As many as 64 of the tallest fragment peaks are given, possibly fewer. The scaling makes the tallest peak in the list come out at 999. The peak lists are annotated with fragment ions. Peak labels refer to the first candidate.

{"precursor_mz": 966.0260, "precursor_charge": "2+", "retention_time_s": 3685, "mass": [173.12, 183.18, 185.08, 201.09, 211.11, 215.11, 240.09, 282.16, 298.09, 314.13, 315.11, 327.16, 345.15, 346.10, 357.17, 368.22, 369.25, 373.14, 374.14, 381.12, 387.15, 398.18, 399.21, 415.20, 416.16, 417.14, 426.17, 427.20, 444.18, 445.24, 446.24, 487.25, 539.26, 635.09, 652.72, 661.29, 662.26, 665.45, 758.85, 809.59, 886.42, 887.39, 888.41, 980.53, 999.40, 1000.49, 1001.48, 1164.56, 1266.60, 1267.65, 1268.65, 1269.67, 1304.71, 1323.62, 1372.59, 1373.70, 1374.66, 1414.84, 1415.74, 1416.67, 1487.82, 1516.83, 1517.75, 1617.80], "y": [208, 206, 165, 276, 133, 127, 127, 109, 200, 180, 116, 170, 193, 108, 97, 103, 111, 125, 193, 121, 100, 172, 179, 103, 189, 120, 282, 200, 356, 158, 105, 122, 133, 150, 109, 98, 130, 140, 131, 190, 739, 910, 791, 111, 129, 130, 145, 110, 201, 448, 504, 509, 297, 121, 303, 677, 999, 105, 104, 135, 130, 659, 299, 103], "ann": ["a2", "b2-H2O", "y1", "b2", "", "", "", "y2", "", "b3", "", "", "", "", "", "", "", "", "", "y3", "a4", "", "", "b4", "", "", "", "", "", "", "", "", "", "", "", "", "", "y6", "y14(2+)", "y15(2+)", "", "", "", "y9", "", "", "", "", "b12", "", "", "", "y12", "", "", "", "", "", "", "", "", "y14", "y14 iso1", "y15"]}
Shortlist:
1) TVITPDPNLSIDQVGVPR[+10.0083] 99%
Mods: a heavy SILAC label on R18
Elemental formula: C78[13C]6H141N19[15N]4O28
Matched intensity: 24%
Organism: Homo sapiens
Observed mass: 1930.037 Da

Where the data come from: The biological source of the sample is Homo sapiens. Recorded for this sample: strain: HEK293 Flp-In T-REx; material: whole cell lysate; medium: SILAC DMEM high glucose with 10% dialyzed FBS; time: 72 h after siRNA transfection; silac mix: TRABD siRNA versus non-targeting siRNA. Enzyme: trypsin. Tandem mass spectra were obtained on Orbitrap Ascend by means of HCD fragmentation. Low-resolution MS/MS; allow 0.5 m/z on fragment masses.